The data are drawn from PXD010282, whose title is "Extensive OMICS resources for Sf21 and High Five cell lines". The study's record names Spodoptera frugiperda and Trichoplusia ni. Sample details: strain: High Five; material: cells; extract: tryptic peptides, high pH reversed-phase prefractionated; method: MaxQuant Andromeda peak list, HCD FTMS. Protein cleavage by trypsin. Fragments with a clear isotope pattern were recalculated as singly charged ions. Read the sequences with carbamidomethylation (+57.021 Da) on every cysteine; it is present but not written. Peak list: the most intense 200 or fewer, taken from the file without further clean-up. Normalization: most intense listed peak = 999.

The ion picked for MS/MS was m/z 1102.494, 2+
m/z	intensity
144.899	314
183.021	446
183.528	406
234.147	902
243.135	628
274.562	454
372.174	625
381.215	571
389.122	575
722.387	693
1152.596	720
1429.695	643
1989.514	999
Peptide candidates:
1) IEEECNNYTSELNNLFSK, high, 90%
Modified residues: only the fixed ones
Cleavages seen: 7 of 17
Neutral mass: 2202.973 Da
Residues the ladder does not order: I1-E2, E4-N6, N7-Y8, T9-L12, N13-L15, S17-K18
Annotated peaks: 234.15 (y2); 1152.60 (y10); 722.39 (y6); 1429.70 (y12); 243.14 (b2); 372.17 (b3); 389.12 (internal CNN); 381.22 (y3)